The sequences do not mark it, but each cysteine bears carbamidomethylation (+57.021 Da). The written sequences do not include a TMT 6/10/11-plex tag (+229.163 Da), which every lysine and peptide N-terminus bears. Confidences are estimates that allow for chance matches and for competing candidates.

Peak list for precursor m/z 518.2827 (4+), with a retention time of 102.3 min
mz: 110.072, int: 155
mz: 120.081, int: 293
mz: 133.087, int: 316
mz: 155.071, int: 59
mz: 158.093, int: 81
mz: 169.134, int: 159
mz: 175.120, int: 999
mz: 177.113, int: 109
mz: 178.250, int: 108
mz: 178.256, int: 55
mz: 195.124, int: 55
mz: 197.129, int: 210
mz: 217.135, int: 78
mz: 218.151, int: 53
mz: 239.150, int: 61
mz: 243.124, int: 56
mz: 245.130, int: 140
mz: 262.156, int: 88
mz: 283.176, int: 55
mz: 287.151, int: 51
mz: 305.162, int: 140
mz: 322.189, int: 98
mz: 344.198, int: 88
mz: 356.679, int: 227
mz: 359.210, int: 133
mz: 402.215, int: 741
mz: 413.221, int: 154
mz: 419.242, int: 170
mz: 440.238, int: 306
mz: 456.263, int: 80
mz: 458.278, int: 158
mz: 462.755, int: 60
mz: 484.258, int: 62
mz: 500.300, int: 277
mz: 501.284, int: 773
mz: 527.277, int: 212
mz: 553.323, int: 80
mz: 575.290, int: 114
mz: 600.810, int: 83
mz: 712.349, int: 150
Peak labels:
mz,ion
175.120,y1 +R
440.238,y4 +GAH
553.323,y5 +I
575.290,b3 +ESE
712.349,b4 +H
356.679,b4(2+)
413.221,b5(2+) +I
462.755,b6(2+) +V
527.277,b7(2+) +E
600.810,b8(2+) +F
158.093,y1-17
110.072,H immonium
120.081,F immonium
Candidate peptides: {"ESEHIVEFLGFIGAHR": "confident"}
Elemental formula: C92[13C]4H145N24[15N]O26 | Matched intensity: 40% | Source protein: Probable cell division protein WhiA (whiA, B8FXW4) | Residues: 187-202 | Neutral mass: 2069.102 Da

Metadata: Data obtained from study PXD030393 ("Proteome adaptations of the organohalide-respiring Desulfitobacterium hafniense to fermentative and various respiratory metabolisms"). Organism(s): Desulfitobacterium hafniense DCB-2. Sample details: strain: DCB-2; material: cells; extract: OFF-Gel peptide fraction; fraction: 05. The protease here was trypsin. Instrument = Orbitrap Fusion Lumos; fragmentation = HCD.